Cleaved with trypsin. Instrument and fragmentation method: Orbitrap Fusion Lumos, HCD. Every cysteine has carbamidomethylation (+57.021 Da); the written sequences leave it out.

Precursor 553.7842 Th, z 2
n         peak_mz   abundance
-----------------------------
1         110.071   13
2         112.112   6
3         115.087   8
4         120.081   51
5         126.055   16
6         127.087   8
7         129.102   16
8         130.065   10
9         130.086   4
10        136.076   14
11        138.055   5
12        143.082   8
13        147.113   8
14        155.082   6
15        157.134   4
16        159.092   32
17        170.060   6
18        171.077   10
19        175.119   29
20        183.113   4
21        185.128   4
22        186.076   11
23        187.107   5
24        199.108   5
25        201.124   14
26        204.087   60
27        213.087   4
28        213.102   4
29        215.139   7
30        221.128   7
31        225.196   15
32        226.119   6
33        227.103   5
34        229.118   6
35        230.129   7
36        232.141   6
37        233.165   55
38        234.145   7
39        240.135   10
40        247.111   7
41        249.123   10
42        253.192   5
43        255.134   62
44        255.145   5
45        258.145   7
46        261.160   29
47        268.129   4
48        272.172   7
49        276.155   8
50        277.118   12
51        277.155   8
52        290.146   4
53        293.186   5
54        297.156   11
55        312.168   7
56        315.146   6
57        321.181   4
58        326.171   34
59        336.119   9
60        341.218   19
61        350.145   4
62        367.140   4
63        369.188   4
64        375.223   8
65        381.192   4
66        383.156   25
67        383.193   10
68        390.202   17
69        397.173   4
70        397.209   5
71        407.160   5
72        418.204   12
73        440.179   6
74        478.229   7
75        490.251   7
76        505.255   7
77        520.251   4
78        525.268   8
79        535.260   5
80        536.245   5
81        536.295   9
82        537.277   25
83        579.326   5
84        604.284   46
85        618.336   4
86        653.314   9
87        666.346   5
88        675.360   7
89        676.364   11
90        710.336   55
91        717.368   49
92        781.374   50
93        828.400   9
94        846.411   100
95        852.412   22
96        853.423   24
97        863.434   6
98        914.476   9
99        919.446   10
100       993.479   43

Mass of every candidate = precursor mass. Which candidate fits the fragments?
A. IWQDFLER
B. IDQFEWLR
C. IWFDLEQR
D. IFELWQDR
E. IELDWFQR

Candidate D: IFELWQDR. For the b and y ions, the match counts are 2 for A, 3 for B, 3 for C, 9 for D and 2 for E.

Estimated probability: 0.99
What each peak is: 175.119 = y1+, 290.146 = y2+, 418.204 = y3+, 604.284 = y4+, 717.368 = y5+, 846.411 = y6+, 993.479 = y7+, 261.160 = b2+, 390.202 = b3+, 828.400 = y6-H2O+, 233.165 = a2+, 120.081 = F immonium, 159.092 = W immonium